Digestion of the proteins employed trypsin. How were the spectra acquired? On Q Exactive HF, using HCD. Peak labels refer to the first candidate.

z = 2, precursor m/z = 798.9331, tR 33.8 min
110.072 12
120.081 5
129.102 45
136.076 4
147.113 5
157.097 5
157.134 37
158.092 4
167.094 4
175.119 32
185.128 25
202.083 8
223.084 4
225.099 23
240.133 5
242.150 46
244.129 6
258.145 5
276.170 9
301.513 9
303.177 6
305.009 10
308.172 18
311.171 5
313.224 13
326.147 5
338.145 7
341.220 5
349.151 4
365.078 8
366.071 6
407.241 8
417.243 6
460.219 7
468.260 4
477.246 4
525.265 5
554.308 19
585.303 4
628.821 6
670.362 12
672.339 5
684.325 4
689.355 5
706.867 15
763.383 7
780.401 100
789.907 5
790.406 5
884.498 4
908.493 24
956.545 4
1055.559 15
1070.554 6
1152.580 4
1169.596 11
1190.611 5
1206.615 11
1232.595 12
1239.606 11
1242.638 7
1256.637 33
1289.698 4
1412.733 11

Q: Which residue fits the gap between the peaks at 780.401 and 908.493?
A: The spacing comes out at 128.092. That corresponds to lysine (K), residue mass 128.095.

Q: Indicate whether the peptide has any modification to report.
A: No.

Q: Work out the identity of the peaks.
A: 110.072 (immonium H), 120.081 (immonium F), 129.102 (GV-CO internal), 157.097 (GV internal), 157.134 (a2), 158.092 (y1-NH3), 175.119 (y1), 185.128 (b2), 202.083 (SN internal), 242.150 (b3), 244.129 (GVS internal), 276.170 (FK internal), 313.224 (a4), 341.220 (b4), 349.151 (SNF internal), 417.243 (y3), 477.246 (SNFK internal), 525.265 (b6-NH3), 554.308 (y4), 585.303 (y9^2), 628.821 (y10^2), 672.339 (b7-NH3), 689.355 (b7), 706.867 (y12^2), 763.383 (y6-NH3), 780.401 (y6), 790.406 (precursor-NH3^2), 908.493 (y7), 1055.559 (y8), 1152.580 (y9-NH3), 1169.596 (y9), 1239.606 (y10-NH3), 1256.637 (y10), 1412.733 (y12)

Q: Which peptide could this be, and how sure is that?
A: AIGVSNFKPEHLER, probability 99%

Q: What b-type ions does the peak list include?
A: b2, b3, b4 and b7.

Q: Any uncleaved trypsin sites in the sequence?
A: Missed cleavages: none.